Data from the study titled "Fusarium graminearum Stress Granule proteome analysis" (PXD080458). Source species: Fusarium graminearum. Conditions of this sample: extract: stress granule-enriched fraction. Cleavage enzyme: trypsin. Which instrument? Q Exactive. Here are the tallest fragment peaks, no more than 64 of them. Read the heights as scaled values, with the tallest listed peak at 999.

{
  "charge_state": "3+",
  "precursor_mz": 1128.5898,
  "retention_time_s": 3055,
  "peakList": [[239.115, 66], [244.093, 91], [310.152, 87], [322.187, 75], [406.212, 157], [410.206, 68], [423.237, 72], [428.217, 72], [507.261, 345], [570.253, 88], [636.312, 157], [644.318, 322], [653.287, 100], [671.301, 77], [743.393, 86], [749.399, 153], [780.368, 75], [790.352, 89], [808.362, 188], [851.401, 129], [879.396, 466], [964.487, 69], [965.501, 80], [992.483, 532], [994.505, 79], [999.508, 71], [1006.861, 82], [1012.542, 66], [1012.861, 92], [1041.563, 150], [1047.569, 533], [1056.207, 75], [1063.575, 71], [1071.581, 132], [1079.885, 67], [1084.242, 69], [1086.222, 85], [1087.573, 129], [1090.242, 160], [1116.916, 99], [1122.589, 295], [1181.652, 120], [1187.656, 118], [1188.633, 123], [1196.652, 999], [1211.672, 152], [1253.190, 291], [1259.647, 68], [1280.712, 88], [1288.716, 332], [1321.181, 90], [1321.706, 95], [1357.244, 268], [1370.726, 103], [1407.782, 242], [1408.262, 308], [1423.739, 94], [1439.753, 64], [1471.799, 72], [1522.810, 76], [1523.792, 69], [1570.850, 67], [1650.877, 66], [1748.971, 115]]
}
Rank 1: DGAPTGATHAIPAVFTSPIRPDIVQQVHTGMAK
Probability correct: 0.90
Could also be: nothing close
Modified residues: none; Elemental formula: C149H239N43O45S; Theoretical neutral mass: 3382.7456 Da; Bond coverage: 15 of 32; Observed mass: 3382.748 Da; Stretches of unproven order: D1-A3, P4-T5, G6-A7, P12-V14, F15-R20, P21-D22, I23-V24, G30-K33
Peak annotations: 239.115 -> internal TH, 244.093 -> b(3), 310.152 -> internal ATH, 322.187 -> internal HAI, 406.212 -> y(4), 423.237 -> internal THAI, 428.217 -> internal PTGAT, 507.261 -> y(5), 570.253 -> b(7), 644.318 -> y(6), 653.287 -> b(8)-H2O, 671.301 -> b(8), 743.393 -> y(7), 780.368 -> a(9), 790.352 -> b(9)-H2O, 808.362 -> b(9), 851.401 -> a(10), 879.396 -> b(10), 964.487 -> a(11), 992.483 -> b(11), 999.508 -> y(9), 1047.569 -> y(30)^3+, 1122.589 -> precursor-H2O^3+, 1187.656 -> y(22)-H2O^2+, 1196.652 -> y(22)^2+, 1211.672 -> y(11), 1253.190 -> y(23)^2+, 1259.647 -> b(14), 1288.716 -> y(24)^2+, 1321.181 -> b(26)^2+, 1357.244 -> y(25)^2+, 1370.726 -> b(27)^2+, 1407.782 -> y(26)^2+, 1423.739 -> y(13), 1471.799 -> y(28)^2+, 1570.850 -> y(30)^2+